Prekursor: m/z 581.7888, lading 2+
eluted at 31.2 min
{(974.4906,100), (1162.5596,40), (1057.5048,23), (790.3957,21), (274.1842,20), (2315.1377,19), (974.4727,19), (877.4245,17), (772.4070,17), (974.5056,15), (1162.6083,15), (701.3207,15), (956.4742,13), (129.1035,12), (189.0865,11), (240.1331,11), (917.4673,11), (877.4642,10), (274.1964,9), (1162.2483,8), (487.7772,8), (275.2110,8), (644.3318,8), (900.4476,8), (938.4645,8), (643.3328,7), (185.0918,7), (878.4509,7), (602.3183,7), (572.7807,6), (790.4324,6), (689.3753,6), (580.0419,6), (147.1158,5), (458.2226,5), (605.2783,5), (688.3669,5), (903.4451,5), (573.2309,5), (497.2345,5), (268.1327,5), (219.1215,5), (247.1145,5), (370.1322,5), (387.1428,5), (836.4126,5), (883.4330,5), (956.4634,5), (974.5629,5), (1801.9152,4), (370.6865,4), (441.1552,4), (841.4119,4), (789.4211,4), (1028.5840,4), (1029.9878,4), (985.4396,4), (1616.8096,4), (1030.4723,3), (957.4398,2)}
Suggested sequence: STPSTSNVDVR - 0.99
Elemental formula: C46H79N15O20
Precursor error: +0.4 ppm
Matched intensity: 29%
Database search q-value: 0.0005
From protein: Galectin domain-containing protein (D915_005908, A0A4E0R8X2)
Precursor neutral mass: 1161.563 Da
Order not shown by the fragments: S1-T2, T5-S6, N7-D9, V10-R11
Ions assigned:
{(974.4906,100) (unassigned), (1162.5596,40) (prec), (1057.5048,23) (y10-H2O), (790.3957,21) (y7), (274.1842,20) (y2), (2315.1377,19) (unassigned), (974.4727,19) (y9), (877.4245,17) (y8), (772.4070,17) (unassigned), (974.5056,15) (unassigned), (1162.6083,15) (unassigned), (701.3207,15) (unassigned), (956.4742,13) (y9-H2O), (129.1035,12) (unassigned), (189.0865,11) (b2), (240.1331,11) (unassigned), (917.4673,11) (unassigned), (877.4642,10) (unassigned), (274.1964,9) (unassigned), (1162.2483,8) (unassigned), (487.7772,8) (unassigned), (275.2110,8) (unassigned), (644.3318,8) (unassigned), (900.4476,8) (unassigned), (938.4645,8) (unassigned), (643.3328,7) (unassigned), (185.0918,7) (unassigned), (878.4509,7) (unassigned), (602.3183,7) (y5), (572.7807,6) (prec-H2O²⁺), (790.4324,6) (unassigned), (689.3753,6) (unassigned), (580.0419,6) (unassigned), (147.1158,5) (unassigned), (458.2226,5) (unassigned), (605.2783,5) (unassigned), (688.3669,5) (unassigned), (903.4451,5) (unassigned), (573.2309,5) (unassigned), (497.2345,5) (unassigned), (268.1327,5) (unassigned), (219.1215,5) (unassigned), (247.1145,5) (unassigned), (370.1322,5) (unassigned), (387.1428,5) (unassigned), (836.4126,5) (unassigned), (883.4330,5) (unassigned), (956.4634,5) (unassigned), (974.5629,5) (unassigned), (1801.9152,4) (unassigned), (370.6865,4) (unassigned), (441.1552,4) (unassigned), (841.4119,4) (unassigned), (789.4211,4) (unassigned), (1028.5840,4) (unassigned), (1029.9878,4) (unassigned), (985.4396,4) (unassigned), (1616.8096,4) (unassigned), (1030.4723,3) (unassigned), (957.4398,2) (unassigned)}

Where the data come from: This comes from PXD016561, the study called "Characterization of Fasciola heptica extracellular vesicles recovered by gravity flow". Source organism: Fasciola hepatica. Sample details: material: extracellular vesicles from excretory-secretory products; time: adult stage, 5 h culture; extract: gravity flow dialysis isolation. Enzymatic digestion was performed using trypsin.